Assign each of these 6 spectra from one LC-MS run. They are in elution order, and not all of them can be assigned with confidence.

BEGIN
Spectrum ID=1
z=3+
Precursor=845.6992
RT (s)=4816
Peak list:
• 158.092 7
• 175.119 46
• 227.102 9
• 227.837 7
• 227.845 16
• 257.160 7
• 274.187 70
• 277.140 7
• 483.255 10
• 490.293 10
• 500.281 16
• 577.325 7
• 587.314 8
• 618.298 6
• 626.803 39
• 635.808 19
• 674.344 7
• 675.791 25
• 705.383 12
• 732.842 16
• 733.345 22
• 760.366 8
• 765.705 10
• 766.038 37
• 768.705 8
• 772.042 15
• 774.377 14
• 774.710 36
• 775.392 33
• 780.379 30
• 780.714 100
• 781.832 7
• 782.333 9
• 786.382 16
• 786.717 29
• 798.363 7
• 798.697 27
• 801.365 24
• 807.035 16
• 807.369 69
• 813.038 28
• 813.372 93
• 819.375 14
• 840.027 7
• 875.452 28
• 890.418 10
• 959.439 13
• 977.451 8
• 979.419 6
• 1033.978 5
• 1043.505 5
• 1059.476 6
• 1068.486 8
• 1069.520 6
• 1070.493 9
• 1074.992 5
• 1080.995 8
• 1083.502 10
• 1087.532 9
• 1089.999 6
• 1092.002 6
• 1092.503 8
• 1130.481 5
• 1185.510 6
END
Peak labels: 175.119 -> y1+ +R, 274.187 -> y2+ +V, 500.281 -> y4+ +PE, 587.314 -> y5+ +S, 674.344 -> y6+ +S, 775.392 -> y7+ +T, 890.418 -> y8+ +D, 675.791 -> y11++ +HRS[+79.9663], 781.832 -> y13++ +PD, 490.293 -> b2+ +[+304.2071]-GQ, 577.325 -> b3+ +S, 705.383 -> b4+ +Q, 1185.510 -> b8+, 158.092 -> y1-NH3+, 257.160 -> y2-NH3+, 483.255 -> y4-NH3+, 959.439 -> y9-H3PO4+, 626.803 -> y11-H3PO4++, 732.842 -> y13-H3PO4++, 875.452 -> b6-H3PO4+, 1087.532 -> b8-H3PO4+, 813.038 -> parent-H3PO4+++, 840.027 -> parent-NH3+++, 733.345 -> y13-H3PO4++ isotope, 782.333 -> y13++ isotope
Best match: [+304.2071]-GQSQTS[+79.9663]PDHRS[+79.9663]DTSSPEVR
Confidence: 85%
Other candidates: [+304.2071]-GQSQT[+79.9663]SPDHRS[+79.9663]DTSSPEVR [10%]
Mods: a TMTpro tag on the N-terminus, phosphorylation on S6 and phosphorylation on S11
Elemental formula: C89[13C]7H158N30[15N]2O44P2
Error: -0.1 ppm
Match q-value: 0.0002
Species: Homo sapiens

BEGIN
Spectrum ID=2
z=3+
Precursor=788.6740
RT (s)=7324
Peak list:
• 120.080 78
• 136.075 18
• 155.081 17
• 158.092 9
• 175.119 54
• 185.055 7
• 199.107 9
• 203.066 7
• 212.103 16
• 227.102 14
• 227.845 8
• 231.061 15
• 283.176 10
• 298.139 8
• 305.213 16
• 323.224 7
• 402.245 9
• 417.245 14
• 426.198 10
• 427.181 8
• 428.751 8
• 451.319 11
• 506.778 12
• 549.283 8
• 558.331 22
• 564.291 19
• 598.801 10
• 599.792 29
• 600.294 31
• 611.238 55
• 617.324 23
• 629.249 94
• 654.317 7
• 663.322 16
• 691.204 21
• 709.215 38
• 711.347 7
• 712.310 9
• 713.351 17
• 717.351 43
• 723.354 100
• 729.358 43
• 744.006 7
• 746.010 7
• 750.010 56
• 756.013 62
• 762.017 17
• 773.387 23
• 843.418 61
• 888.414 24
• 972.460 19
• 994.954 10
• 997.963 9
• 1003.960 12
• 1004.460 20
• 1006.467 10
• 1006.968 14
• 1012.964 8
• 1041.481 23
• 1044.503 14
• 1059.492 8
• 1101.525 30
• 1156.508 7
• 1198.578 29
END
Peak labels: 175.119 -> y1+ +R, 417.245 -> y3+ +LE, 617.324 -> y5+ +AE, 843.418 -> y7+ +PE, 972.460 -> y8+ +E, 428.751 -> b6++, 158.092 -> y1-NH3+, 600.294 -> y5-NH3+, 1041.481 -> y9-H3PO4+, 1156.508 -> y10-H3PO4+, 558.331 -> b3-NH3+, 506.778 -> b8-H3PO4++, 564.291 -> b9-H3PO4++, 712.310 -> b11-H3PO4++, 756.013 -> parent-H3PO4+++, 298.139 -> int PEA, 427.181 -> int EPEA, 305.213 -> cleaved tag
Best match: [+304.2071]-GRGPPSSS[+79.9663]DS[+79.9663]EPEAELER
Confidence: 55%
Other candidates: [+304.2071]-GRGPPSS[+79.9663]SDS[+79.9663]EPEAELER [30%]; [+304.2071]-GRGPPS[+79.9663]SSDS[+79.9663]EPEAELER [5%]
Species: Homo sapiens

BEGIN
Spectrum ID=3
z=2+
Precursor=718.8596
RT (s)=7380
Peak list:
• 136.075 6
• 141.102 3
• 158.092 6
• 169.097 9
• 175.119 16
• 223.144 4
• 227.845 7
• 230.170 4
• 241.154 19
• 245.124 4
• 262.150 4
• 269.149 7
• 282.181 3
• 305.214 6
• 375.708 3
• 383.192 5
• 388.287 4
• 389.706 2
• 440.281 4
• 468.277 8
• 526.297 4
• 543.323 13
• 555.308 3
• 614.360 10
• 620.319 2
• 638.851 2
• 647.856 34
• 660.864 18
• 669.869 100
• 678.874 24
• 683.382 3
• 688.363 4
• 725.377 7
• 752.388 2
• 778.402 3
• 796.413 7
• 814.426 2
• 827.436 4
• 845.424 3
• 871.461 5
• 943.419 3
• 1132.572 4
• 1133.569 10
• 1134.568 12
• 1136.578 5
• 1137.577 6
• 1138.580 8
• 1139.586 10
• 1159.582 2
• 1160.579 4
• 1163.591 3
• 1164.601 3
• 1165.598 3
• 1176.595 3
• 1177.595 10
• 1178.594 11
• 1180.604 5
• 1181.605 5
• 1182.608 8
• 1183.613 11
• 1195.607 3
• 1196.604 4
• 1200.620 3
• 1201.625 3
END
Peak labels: 175.119 -> y1+ +R, 262.150 -> y2+ +S, 543.323 -> y5+ +PAI, 614.360 -> y6+ +A, 468.277 -> b1+ +[+304.2071]-Y, 555.308 -> b2+ +S, 158.092 -> y1-NH3+, 245.124 -> y2-NH3+, 526.297 -> y5-NH3+, 683.382 -> y7-H3PO4+, 871.461 -> y9-H3PO4+, 725.377 -> b4-H3PO4+, 796.413 -> b5-H3PO4+, 440.281 -> a1+, 669.869 -> parent-H3PO4++, 282.181 -> int PAI, 136.075 -> imm Y, 305.214 -> cleaved tag
Best match: [+304.2071]-YSTS[+79.9663]APAISR
Confidence: 90%
Other candidates: [+304.2071]-YST[+79.9663]SAPAISR [10%]
Mods: a TMTpro tag on the N-terminus and phosphorylation on S4
Elemental formula: C53[13C]7H99N14[15N]2O22P
Error: +0.9 ppm
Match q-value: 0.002
Species: Homo sapiens

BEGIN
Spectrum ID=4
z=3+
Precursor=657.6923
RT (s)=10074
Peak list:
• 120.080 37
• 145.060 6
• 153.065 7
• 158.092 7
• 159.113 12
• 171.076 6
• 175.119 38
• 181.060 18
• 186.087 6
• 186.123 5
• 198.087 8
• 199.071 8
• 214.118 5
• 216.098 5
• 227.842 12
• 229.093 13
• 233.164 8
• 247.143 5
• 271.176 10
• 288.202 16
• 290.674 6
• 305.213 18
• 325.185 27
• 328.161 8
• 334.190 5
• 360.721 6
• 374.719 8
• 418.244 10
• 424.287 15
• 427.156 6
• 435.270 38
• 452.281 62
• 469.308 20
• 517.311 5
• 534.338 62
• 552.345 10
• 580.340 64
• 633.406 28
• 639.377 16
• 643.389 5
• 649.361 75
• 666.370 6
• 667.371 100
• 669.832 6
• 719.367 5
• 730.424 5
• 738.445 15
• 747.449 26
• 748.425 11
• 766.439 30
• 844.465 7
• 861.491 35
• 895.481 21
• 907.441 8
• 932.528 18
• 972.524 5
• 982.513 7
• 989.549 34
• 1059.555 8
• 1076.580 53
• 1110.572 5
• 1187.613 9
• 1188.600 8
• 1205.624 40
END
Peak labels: 175.119 -> y1+ +R, 288.202 -> y2+ +I, 435.270 -> y3+ +F, 534.338 -> y4+ +V, 633.406 -> y5+ +V, 747.449 -> y6+ +N, 861.491 -> y7+ +N, 932.528 -> y8+ +A, 989.549 -> y9+ +G, 1076.580 -> y10+ +S, 1205.624 -> y11+ +E, 452.281 -> b1+ +[+304.2071]-F, 580.340 -> b2+ +Q, 667.371 -> b3+ +S, 766.439 -> b4+ +V, 895.481 -> b5+ +E, 982.513 -> b6+ +S, 1110.572 -> b8+ +GA, 158.092 -> y1-NH3+, 271.176 -> y2-NH3+, 418.244 -> y3-NH3+, 517.311 -> y4-NH3+, 730.424 -> y6-NH3+, 844.465 -> y7-NH3+, 972.524 -> y9-NH3+, 1059.555 -> y10-NH3+, 1187.613 -> y11-H2O+, 1188.600 -> y11-NH3+, 649.361 -> b3-H2O+, 748.425 -> b4-H2O+, 424.287 -> a1+, 552.345 -> a2+, 639.377 -> a3+, 738.445 -> a4+, 145.060 -> int SG, 186.087 -> int AN, 186.123 -> int NV-CO, 198.087 -> int QS-H2O, 214.118 -> int NV, 216.098 -> int QS, 229.093 -> int NN, 247.143 -> int VF, 328.161 -> int NNV, 120.080 -> imm F, 305.213 -> cleaved tag
Best match: [+304.2071]-FQSVESGANNVVFIR
Confidence: 99%
Mods: a TMTpro tag on the N-terminus
Elemental formula: C82[13C]7H140N22[15N]2O26
Error: +0.2 ppm
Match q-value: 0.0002
Species: Homo sapiens

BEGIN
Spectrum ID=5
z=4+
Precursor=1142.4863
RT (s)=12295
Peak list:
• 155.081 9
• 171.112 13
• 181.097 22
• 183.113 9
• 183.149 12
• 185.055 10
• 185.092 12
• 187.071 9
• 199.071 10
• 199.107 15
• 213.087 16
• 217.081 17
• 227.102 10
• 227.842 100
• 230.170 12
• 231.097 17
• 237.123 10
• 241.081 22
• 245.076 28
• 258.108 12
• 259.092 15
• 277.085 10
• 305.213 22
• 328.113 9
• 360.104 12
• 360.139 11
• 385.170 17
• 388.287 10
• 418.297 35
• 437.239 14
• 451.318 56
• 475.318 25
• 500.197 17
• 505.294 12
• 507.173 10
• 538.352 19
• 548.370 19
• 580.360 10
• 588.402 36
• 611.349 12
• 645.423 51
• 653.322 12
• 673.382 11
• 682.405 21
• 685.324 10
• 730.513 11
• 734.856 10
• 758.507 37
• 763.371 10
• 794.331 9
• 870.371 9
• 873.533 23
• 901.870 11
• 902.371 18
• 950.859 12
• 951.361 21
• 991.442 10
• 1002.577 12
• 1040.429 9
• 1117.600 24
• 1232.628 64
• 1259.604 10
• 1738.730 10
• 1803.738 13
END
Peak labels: 794.331 -> y6+, 950.859 -> y16++, 418.297 -> b1+ +[+304.2071]-L, 475.318 -> b2+ +G, 588.402 -> b3+ +L, 645.423 -> b4+ +G, 758.507 -> b5+ +I, 873.533 -> b6+ +D, 1002.577 -> b7+ +E, 1117.600 -> b8+ +D, 1232.628 -> b9+ +D, 901.870 -> y16-H3PO4++, 730.513 -> a5+, 328.113 -> int DDP, 360.104 -> int DED, 360.139 -> int TEE, 385.170 -> int DPTA, 437.239 -> int PPLE, 500.197 -> int PTADD, 507.173 -> int TEEM[+15.9949], 305.213 -> cleaved tag, 902.371 -> y16-H3PO4++ isotope, 951.361 -> y16++ isotope
Best match: [+304.2071]-LGLGIDEDDPTADDTSAAVTEEM[+15.9949]PPLEGDDDTS[+79.9663]RM[+15.9949]EEVD
Confidence: 65%
Other candidates: [+304.2071]-LGLGIDEDDPTADDTSAAVTEEM[+15.9949]PPLEGDDDT[+79.9663]SRM[+15.9949]EEVD [25%]
Species: Homo sapiens

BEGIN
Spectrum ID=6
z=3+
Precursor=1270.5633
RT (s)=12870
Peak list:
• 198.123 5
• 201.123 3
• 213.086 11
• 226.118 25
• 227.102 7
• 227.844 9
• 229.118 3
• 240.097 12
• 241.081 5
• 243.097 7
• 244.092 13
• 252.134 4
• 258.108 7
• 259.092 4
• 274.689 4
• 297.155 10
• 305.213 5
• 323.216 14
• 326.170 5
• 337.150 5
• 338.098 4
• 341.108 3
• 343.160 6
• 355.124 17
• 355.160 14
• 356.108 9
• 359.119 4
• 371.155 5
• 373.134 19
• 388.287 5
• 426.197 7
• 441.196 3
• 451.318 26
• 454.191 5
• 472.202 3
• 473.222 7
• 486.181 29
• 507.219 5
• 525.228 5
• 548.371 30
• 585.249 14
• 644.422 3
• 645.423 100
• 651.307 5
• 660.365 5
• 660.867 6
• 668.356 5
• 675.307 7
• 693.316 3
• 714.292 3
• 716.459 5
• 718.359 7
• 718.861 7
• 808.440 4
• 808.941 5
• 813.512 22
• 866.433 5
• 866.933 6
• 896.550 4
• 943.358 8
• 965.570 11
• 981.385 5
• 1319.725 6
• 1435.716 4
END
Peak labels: 451.318 -> y1+ +K[+304.2071], 548.371 -> y2+ +P, 274.689 -> y2++, 645.423 -> y3+ +P, 323.216 -> y3++, 716.459 -> y4+ +A, 813.512 -> y5+ +P, 1435.716 -> y10+, 718.359 -> y10++, 866.433 -> y13++ +PQA, 243.097 -> b2+ +[+42.0106]-AE, 371.155 -> b3+ +Q, 486.181 -> b4+ +D, 585.249 -> b5+ +V, 714.292 -> b6+ +E, 943.358 -> b8+ +ND, 896.550 -> y6-H3PO4+, 343.160 -> a3+, 198.123 -> int PQ-CO, 201.123 -> int VE-CO, 226.118 -> int PQ, 227.102 -> int EP, 229.118 -> int VE, 240.097 -> int EQ-H2O, 241.081 -> int EE-H2O, 244.092 -> int QD, 258.108 -> int EQ, 259.092 -> int EE, 297.155 -> int PQA, 337.150 -> int EPQ-H2O, 341.108 -> int END-H2O, 355.124 -> int EQD-H2O, 355.160 -> int EPQ, 359.119 -> int END, 373.134 -> int EQD, 426.197 -> int EPQA, 472.202 -> int EQDV, 651.307 -> int PQAPQE, 305.213 -> cleaved tag, 718.861 -> y10++ isotope, 866.933 -> y13++ isotope
Best match: [+42.0106]-AEQDVENDLLDYDEEEEPQAPQEST[+79.9663]PAPPK[+304.2071]
Confidence: 85%
Other candidates: [+42.0106]-AEQDVENDLLDYDEEEEPQAPQES[+79.9663]TPAPPK[+304.2071] [5%]
Mods: acetylation on the N-terminus, phosphorylation on T25 and a TMTpro tag on K30
Elemental formula: C153[13C]7H243N36[15N]2O67P
Error: -0.2 ppm
Species: Homo sapiens

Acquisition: The sample comes from Homo sapiens. Conditions of this sample: method: TMTpro 18-plex, Orbitrap HCD MS2. Proteolytic enzyme: trypsin. Fragmentation mode: HCD.